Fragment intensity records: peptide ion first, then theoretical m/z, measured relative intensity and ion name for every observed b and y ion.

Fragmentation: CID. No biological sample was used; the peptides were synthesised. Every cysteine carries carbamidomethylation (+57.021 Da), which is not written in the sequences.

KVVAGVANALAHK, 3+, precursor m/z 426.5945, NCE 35
142.589	2	y2^2
147.113	7	y1
199.642	5	b4^2
228.171	6	b2
234.650	3	y4^2
270.169	7	y5^2
277.687	3	b6^2
284.172	7	y2
313.205	23	b7^2
327.239	40	b3
355.209	36	y3
362.709	29	y7^2
370.227	9	b8^2
398.276	28	b4
405.745	30	b9^2
412.243	33	y8^2
440.754	13	y9^2
455.298	20	b5
462.287	4	b10^2
468.293	45	y4
476.272	25	y10^2
497.806	6	b11^2
525.806	91	y11^2
539.330	40	y5
554.366	60	b6
566.335	20	b12^2
575.341	100	y12^2
625.403	19	b7
653.373	31	y6
724.410	21	y7
739.446	9	b8
810.483	6	b9
823.478	1	y8
880.500	4	y9
951.537	4	y10
994.604	2	b11

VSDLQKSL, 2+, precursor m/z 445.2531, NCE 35
132.102	6	y1
187.108	32	b2
219.134	18	y2
294.689	3	y5^2
302.135	21	b3
336.190	3	b6^2
347.229	24	y3
352.203	6	y6^2
379.706	14	b7^2
395.719	7	y7^2
415.219	21	b4
475.287	37	y4
543.277	23	b5
588.372	25	y5
671.372	22	b6
703.398	100	y6
758.404	36	b7
790.430	36	y7

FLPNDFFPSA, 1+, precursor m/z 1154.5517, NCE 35
421.208	12	y4
568.277	1	y5
587.282	7	b5
734.351	13	b6
881.419	100	b7
894.399	96	y8
1007.483	2	y9
1065.504	6	b9

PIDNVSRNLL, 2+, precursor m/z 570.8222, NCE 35
211.144	9	b2
245.186	4	y2
326.171	14	b3
391.711	5	b7^2
440.214	26	b4
448.733	74	b8^2
505.275	100	b9^2
515.330	9	y4
522.296	8	y9^2
539.282	23	b5
602.362	53	y5
626.314	1	b6
701.430	10	y6
782.416	12	b7
815.473	15	y7
896.458	15	b8
930.500	55	y8
1009.543	4	b9
1043.584	4	y9

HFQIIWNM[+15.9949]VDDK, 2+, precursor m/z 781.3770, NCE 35
262.140	18	y2
285.135	64	b2
377.167	18	y3
413.193	23	b3
476.235	9	y4
526.277	59	b4
543.763	9	b8^2
623.271	9	y5
639.361	82	b5
650.811	9	b10^2
712.848	23	y11^2
737.313	55	y6
825.441	36	b6
923.393	100	y7
939.484	14	b7
1036.477	95	y8
1086.519	18	b8
1149.561	64	y9
1185.587	23	b9
1277.620	100	y10
1300.614	59	b10
1415.641	23	b11
1424.688	27	y11

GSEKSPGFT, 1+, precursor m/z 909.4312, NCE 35
267.134	1	y2
402.198	34	b4
421.208	17	y4
489.230	88	b5
508.240	36	y5
586.283	4	b6
636.335	16	y6
643.305	5	b7
765.378	7	y7
790.373	100	b8